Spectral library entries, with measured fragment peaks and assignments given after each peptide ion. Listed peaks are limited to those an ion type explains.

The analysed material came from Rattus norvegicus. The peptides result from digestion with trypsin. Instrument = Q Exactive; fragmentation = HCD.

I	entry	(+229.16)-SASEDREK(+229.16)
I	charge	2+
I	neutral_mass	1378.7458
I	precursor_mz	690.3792
Peak m/z | RA [%] | Ion
--- | --- | ---
230.170 | 88 | intact tag
289.208 | 5 | a1
317.201 | 6 | b1
376.276 | 35 | y1
388.725 | 5 | y4++
505.319 | 5 | y2
604.310 | 9 | b4
644.390 | 4 | y3-NH3
661.419 | 32 | y3
681.373 | 40 | p-H2O++
681.867 | 100 | p-NH3++
719.341 | 32 | b5
776.442 | 6 | y4
1063.554 | 6 | y7
ID confidence: 98%

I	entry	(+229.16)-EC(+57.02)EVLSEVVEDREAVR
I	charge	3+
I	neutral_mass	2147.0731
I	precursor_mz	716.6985
Peak m/z | RA [%] | Ion
--- | --- | ---
102.055 | 18 | immonium E
112.087 | 6 | immonium R-NH3
133.043 | 6 | immonium C(cam)
158.092 | 7 | y1-NH3
175.119 | 100 | y1
183.112 | 4 | int LS-H2O
201.123 | 7 | int LS
217.082 | 4 | int SE
229.118 | 7 | int EV
230.170 | 43 | intact tag
290.079 | 21 | int C(+57.02)E
315.687 | 83 | y5++
331.217 | 8 | a1
345.223 | 28 | y3
359.212 | 21 | b1
373.200 | 36 | y6++
389.148 | 22 | int C(+57.02)EV
474.267 | 18 | y4
487.256 | 9 | y8++
519.242 | 22 | b2
536.788 | 37 | y9++
613.340 | 16 | y5-NH3
620.291 | 15 | a3
630.364 | 14 | y5
644.829 | 5 | y11++
648.284 | 94 | b3
701.367 | 15 | y12++
710.694 | 33 | p-H2O+++
719.357 | 18 | a4
728.368 | 22 | y6-NH3
747.352 | 90 | b4
750.902 | 27 | y13++
815.419 | 16 | y14++
857.412 | 47 | y7-NH3
860.437 | 37 | b5
886.925 | 5 | y15-NH3++
895.441 | 46 | y15++
902.433 | 18 | b13++
929.457 | 27 | b6-H2O
937.951 | 38 | b14++
947.470 | 22 | b6
956.479 | 40 | y8-NH3
987.483 | 31 | b15++
1055.545 | 17 | y9-NH3
1058.498 | 8 | b7-H2O
1076.512 | 46 | b7
1175.583 | 8 | b8
1184.585 | 14 | y10-NH3
1271.623 | 30 | y11-NH3
1274.647 | 7 | b9
1384.705 | 18 | y12-NH3
ID confidence: 99%

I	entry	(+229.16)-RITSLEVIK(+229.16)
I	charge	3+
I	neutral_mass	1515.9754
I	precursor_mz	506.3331
Peak m/z | RA [%] | Ion
--- | --- | ---
102.055 | 13 | immonium E
173.128 | 2 | int SL-CO
183.112 | 3 | int SL-H2O
193.639 | 10 | b1++
201.123 | 8 | int SL
230.170 | 33 | intact tag
243.133 | 3 | int LE
245.183 | 4 | y2++
291.700 | 3 | b3-H2O++
300.704 | 2 | b3++
335.216 | 5 | b4-H2O++
344.221 | 16 | b4++
376.275 | 100 | y1
386.274 | 4 | b1
400.762 | 11 | b5++
465.284 | 89 | b6++
482.329 | 5 | b2-NH3
489.359 | 84 | y2
500.329 | 12 | p-H2O+++
514.818 | 19 | b7++
571.360 | 5 | b8++
583.376 | 7 | b3-NH3
588.428 | 36 | y3
659.435 | 2 | a4
669.424 | 3 | b4-H2O
670.409 | 24 | b4-NH3
687.434 | 6 | b4
699.459 | 6 | y4-H2O
717.470 | 20 | y4
772.523 | 7 | a5
783.492 | 13 | b5-NH3
800.519 | 6 | b5
830.551 | 4 | y5
901.566 | 14 | a6
912.533 | 18 | b6-NH3
917.583 | 2 | y6
929.560 | 44 | b6
1000.633 | 7 | a7
1011.603 | 4 | b7-NH3
1018.630 | 2 | y7
1028.629 | 12 | b7
1113.716 | 6 | y8-H2O
1141.709 | 4 | b8
ID confidence: 99%

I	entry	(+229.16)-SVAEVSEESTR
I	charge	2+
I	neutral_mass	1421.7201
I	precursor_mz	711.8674
Peak m/z | RA [%] | Ion
--- | --- | ---
175.119 | 34 | y1
230.170 | 100 | intact tag
492.241 | 12 | y4
616.352 | 33 | b4
702.858 | 14 | p-H2O++
802.456 | 10 | b6
807.388 | 12 | y7
1106.531 | 16 | y10
ID confidence: 99%